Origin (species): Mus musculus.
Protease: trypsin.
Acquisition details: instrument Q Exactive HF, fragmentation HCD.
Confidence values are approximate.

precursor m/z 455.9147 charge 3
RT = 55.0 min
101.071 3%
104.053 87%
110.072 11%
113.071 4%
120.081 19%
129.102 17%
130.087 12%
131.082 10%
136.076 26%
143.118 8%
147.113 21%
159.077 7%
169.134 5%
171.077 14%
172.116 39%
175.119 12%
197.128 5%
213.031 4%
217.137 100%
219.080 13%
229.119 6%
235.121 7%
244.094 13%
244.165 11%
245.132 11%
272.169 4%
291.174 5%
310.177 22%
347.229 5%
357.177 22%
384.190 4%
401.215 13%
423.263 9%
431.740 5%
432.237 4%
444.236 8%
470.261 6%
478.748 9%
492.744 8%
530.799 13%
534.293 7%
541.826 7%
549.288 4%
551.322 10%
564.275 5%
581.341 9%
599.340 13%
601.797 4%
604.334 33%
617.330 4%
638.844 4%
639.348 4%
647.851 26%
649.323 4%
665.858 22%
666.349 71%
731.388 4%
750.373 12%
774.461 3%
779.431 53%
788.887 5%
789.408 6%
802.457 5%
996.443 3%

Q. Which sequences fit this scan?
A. ASFLRAGVYPER (confidence 99%)

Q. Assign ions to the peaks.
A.
120.081 imm(F)
131.082 a(2)
136.076 imm(Y)
159.077 b(2)
175.119 y(1)
384.190 y(3)-NH3
401.215 y(3)
432.237 y(11)+++
530.799 y(9)++
564.275 y(4)
604.334 y(10)++
638.844 y(11)-H2O++
639.348 y(11)-H2O++ M+1
647.851 y(11)++
774.461 a(8)
802.457 b(8)
Probably co-isolated: MLDQLYK [z=2] - y(1) 147.113, b(2) 245.132, y(2) 310.177, y(3) 423.263, y(4) 551.322, y(5) 666.349, y(6) 779.431